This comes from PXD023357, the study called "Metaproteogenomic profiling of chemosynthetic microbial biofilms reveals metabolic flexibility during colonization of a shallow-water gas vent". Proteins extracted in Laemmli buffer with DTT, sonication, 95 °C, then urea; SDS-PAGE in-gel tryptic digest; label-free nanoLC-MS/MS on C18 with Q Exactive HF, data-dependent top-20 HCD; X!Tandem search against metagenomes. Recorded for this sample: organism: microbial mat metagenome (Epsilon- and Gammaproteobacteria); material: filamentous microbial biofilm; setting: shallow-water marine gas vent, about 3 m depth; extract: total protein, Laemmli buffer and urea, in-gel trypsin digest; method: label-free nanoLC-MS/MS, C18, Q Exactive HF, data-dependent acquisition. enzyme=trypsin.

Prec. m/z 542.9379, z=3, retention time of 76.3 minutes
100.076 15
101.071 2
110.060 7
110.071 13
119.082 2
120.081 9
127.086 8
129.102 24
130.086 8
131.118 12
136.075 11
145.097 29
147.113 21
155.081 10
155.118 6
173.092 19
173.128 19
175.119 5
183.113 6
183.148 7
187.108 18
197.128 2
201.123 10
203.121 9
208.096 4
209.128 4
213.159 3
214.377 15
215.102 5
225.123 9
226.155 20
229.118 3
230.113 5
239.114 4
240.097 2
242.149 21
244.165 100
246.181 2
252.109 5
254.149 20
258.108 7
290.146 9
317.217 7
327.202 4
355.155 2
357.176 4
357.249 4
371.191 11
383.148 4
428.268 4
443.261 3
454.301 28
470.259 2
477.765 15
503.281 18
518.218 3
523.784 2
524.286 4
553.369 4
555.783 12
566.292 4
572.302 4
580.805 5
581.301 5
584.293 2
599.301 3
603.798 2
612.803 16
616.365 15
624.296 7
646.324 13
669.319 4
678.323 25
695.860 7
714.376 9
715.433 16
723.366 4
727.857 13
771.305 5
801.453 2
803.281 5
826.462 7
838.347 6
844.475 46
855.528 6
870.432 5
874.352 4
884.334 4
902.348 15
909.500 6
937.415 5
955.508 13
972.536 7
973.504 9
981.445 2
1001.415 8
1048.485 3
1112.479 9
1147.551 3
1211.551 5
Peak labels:
mz,ion
147.11,y1 +K
244.17,y2 +P
357.25,y3 +L
454.30,y4 +P
553.37,y5 +V
801.45,y7 +TM[+15.9949]
973.50,y9 +GD
555.78,y10 2+ +H
584.29,y11 2+ +G
612.80,y12 2+ +G
678.32,y13 2+ +M
727.86,y14 2+ +V
173.09,b2 +AT
129.10,y1-H2O
130.09,y1-NH3
226.16,y2-H2O
909.50,y9-CH4SO
523.78,y10-CH4SO 2+
580.81,y12-CH4SO 2+
603.80,y12-H2O 2+
646.32,y13-CH4SO 2+
669.32,y13-H2O 2+
695.86,y14-CH4SO 2+
155.08,b2-H2O
254.15,b3-H2O
145.10,a2
252.11,int GGH
383.15,int MGGH
110.07,imm. H
581.30,y12-CH4SO 2+ 13C
Proposed sequence: ATVMGGHGDTM[+15.9949]VPLPK [secure]
PTMs: oxidation on M11
Elemental formula: C69H115N19O22S2
Theoretical neutral mass: 1625.7905 Da
Stretches of unproven order: A1-T2, G8-D9, T10-M11